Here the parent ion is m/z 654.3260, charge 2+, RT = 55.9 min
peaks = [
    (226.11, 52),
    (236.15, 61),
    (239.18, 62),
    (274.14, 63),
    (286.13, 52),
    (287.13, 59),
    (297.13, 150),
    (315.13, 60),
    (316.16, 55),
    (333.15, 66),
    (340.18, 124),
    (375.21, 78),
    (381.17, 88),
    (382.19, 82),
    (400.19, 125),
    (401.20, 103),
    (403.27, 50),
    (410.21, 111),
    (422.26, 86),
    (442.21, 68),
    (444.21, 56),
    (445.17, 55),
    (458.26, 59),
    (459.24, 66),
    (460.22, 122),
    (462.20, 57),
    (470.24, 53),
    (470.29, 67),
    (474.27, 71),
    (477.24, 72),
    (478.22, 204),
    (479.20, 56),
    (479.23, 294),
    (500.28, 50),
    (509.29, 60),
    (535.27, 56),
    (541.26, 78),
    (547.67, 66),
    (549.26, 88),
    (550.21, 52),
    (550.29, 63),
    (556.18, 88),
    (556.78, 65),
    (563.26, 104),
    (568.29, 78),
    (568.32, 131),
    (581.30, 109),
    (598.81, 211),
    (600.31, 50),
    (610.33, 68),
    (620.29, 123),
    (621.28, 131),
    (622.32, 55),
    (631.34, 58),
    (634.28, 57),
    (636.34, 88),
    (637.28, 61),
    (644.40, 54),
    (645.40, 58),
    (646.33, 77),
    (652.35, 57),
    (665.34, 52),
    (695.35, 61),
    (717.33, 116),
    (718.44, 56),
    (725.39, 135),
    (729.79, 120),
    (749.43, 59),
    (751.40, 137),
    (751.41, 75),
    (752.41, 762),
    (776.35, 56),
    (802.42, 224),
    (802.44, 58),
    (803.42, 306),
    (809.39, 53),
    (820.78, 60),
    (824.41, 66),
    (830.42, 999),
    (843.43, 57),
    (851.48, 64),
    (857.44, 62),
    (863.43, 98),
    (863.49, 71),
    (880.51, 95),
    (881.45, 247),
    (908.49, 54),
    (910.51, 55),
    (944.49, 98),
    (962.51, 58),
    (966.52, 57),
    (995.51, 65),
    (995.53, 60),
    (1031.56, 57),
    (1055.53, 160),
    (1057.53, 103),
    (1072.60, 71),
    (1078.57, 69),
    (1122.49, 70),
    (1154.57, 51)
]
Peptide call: HYVYGPLPQSF
Conf.: very high
Alternative assignments: none
Molecular formula: C64H86N14O16
Calculated mass: 1306.6346 Da
Bond coverage: 7 of 10
Protein: Cytochrome c oxidase subunit 4 isoform 1, mitochondrial (COX4I1, P13073)
Protein positions: 123-133
Precursor neutral mass: 1306.637 Da
Peptide ends: one end was not made by the enzyme
Order not fixed by the main ion series: H1-V3, S10-F11
Labelled peaks:
381.17  y3
382.19  b3-H2O
400.19  b3
460.22  y4-H2O
478.22  y4
563.26  b4
620.29  b5
717.33  b6
802.42  a7
830.42  b7
1055.53  b9

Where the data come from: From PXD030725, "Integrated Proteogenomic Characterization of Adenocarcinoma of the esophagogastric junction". In terms of species, the sample is from Homo sapiens. Sample conditions: material: esophagogastric junction tissue. Digestion was done with trypsin. MS/MS acquired on autoflex.